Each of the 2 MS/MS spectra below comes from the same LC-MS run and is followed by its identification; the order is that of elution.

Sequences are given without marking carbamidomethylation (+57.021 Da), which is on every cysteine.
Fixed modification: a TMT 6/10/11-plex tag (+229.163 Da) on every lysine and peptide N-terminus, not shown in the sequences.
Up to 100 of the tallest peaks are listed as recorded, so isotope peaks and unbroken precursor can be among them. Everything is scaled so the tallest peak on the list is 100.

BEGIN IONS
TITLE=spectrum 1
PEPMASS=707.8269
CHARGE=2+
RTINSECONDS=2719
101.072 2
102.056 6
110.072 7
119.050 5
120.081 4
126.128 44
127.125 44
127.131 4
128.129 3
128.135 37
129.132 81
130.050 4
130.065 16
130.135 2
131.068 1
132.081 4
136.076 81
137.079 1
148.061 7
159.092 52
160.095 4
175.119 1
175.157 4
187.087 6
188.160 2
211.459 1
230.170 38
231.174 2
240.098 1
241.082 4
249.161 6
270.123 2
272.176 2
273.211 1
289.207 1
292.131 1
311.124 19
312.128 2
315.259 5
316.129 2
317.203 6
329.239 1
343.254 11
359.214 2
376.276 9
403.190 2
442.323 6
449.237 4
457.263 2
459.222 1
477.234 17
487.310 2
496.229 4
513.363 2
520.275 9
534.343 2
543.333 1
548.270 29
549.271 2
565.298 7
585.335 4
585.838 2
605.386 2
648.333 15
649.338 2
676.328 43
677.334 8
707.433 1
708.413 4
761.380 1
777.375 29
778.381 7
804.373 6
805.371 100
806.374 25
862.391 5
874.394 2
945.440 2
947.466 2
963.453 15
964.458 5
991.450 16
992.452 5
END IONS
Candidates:
1) SCAQEWIYE - 0.99
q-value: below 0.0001 | Precursor neutral mass: 1413.639 Da
Matched peaks: y1 (148.061), y2 (311.124), b1 (317.203), b2 (477.234), b3 (548.270), b4 (676.328), b5 (805.371), b6 (991.450), y1-H2O (130.050), b2-H2O (459.222), a1 (289.207), a2 (449.237), a3 (520.275), a4 (648.333), a5 (777.375), a6 (963.453), int. EW (316.129), imm. Q (101.072), imm. E (102.056), imm. Y (136.076), imm. W (159.092), whole tag (230.170), reporter (126.128), reporter (127.125), reporter (127.131), reporter (128.129), reporter (128.135), reporter (129.132), reporter (130.135), imm. Y 13C (137.079), imm. W 13C (160.095), whole tag 13C (231.174), y2 13C (312.128), b3 13C (549.271), a4 13C (649.338), b4 13C (677.334), a5 13C (778.381), b5 13C (806.374), a6 13C (964.458), b6 13C (992.452)

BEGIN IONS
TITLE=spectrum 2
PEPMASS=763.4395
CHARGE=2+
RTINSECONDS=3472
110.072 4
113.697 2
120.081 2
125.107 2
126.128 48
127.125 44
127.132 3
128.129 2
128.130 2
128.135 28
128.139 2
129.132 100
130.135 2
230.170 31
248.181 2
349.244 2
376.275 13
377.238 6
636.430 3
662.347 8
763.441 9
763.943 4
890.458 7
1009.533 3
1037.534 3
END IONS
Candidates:
1) FGGGNVEFLK - 0.99
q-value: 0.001 | Precursor neutral mass: 1524.864 Da
Matched peaks: y1 (376.275), y3 (636.430), b1 (377.238), b5 (662.347), b7 (890.458), b8 (1037.534), a1 (349.244), a8 (1009.533), prec++ (763.441), imm. F (120.081), whole tag (230.170), reporter (126.128), reporter (127.125), reporter (127.132), reporter (128.129), reporter (128.130), reporter (128.135), reporter (128.139), reporter (129.132), reporter (130.135), prec++ 13C (763.943)

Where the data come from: The material is from Danio rerio. Experimental condition: material: testis; time: 21 days exposure. Peptides were generated by digestion with trypsin. Instrument for these spectra: Q Exactive.